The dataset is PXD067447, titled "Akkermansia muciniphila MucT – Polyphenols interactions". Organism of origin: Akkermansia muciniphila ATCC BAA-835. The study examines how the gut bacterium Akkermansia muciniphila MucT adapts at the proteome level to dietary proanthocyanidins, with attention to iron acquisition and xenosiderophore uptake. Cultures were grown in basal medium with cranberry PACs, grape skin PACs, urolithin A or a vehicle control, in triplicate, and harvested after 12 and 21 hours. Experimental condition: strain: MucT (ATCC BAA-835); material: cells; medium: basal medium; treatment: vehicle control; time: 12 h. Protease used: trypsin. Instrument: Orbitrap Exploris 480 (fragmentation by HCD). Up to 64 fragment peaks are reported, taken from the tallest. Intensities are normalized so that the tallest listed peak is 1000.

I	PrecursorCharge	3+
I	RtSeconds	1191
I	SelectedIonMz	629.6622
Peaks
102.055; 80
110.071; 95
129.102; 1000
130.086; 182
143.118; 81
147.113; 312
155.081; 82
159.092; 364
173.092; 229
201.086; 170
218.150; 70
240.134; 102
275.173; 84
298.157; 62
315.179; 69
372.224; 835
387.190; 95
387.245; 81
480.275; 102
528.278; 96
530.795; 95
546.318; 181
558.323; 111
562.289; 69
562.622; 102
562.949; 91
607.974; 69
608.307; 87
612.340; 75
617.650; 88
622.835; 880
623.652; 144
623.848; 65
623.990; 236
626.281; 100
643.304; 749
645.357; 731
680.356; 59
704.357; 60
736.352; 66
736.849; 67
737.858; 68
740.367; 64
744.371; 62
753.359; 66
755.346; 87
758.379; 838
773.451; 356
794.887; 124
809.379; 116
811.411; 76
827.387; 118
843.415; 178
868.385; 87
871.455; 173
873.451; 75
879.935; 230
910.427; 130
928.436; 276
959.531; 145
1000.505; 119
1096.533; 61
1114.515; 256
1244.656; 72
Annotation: 129.102 -> y1-H2O, 622.835 -> y12²⁺, 758.379 -> b14²⁺, 372.224 -> y4, 643.304 -> b6, 645.357 -> y7, 159.092 -> immonium W, 773.451 -> y8, 147.113 -> y1, 928.436 -> b9, 1114.515 -> b10, 623.990 -> precursor-H2O³⁺ iso1, 879.935 -> y17²⁺, 130.086 -> y1-NH3, 959.531 -> y9, 623.652 -> precursor-H2O³⁺, 910.427 -> b9-H2O, 794.887 -> y15²⁺, 827.387 -> b8, 809.379 -> b8-H2O, 558.323 -> y6, 480.275 -> y9²⁺, 626.281 -> b6-NH3, 528.278 -> b5, 530.795 -> y10²⁺, 275.173 -> y3, 155.081 -> internal PG, 1244.656 -> y12, 218.150 -> y2, 315.179 -> internal WK, 737.858 -> y14²⁺, 680.356 -> y13²⁺
Peptide call: KGINDDPSTWKSSVPGAK
Posterior probability: 0.99
PTMs: none; Elemental formula: C82H131N23O28; Calculated monoisotopic mass: 1885.9534 Da; Mass error: +6.0 ppm; Share of listed intensity explained: 75%; Bond coverage: 14 of 17; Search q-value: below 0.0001; Protein: Iron-sulfur cluster carrier protein (Amuc_2037, B2UP76); Taxon: Akkermansia muciniphila